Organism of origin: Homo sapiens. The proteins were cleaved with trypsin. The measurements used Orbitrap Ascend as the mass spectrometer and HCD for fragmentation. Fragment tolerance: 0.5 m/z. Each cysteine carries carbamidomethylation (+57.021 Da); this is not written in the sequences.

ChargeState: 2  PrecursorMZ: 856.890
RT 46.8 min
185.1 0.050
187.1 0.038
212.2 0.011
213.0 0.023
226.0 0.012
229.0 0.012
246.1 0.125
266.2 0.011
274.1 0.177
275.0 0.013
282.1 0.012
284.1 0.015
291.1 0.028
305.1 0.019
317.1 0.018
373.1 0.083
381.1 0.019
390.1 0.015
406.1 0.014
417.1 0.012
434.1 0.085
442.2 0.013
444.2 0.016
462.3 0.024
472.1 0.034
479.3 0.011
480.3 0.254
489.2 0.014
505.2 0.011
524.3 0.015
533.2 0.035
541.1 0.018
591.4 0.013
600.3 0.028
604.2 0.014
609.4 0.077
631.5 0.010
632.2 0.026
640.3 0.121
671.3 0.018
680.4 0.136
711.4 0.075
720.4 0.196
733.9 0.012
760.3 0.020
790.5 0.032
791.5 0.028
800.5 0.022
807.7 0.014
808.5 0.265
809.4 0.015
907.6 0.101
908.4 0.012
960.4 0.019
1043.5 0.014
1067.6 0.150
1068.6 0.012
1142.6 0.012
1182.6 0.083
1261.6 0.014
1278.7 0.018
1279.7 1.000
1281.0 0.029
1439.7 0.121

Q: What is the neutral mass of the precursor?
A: It comes to 1711.765 Da, via (m/z − 1.00728) × 2.

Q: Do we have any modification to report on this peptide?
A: Yes. To be listed: a heavy SILAC label on R14.

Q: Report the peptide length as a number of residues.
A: 14 residues in total.

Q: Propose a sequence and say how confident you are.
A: SWCPDCVQAEPVVR(+10) (confidence 0.99)

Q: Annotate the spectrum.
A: 185.1 is y1, 480.3 is y4, 609.4 is y5, 680.4 is y6, 808.5 is y7, 907.6 is y8, 1067.6 is y9, 1182.6 is y10, 1279.7 is y11, 640.3 is y11++, 1439.7 is y12, 720.4 is y12++, 274.1 is b2, 434.1 is b3, 462.3 is y4-H2O, 790.5 is y7-H2O, 711.4 is y12-H2O++, 246.1 is a2, 809.4 is y7 isotope, 1068.6 is y9 isotope

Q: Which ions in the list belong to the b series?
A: b2 and b3.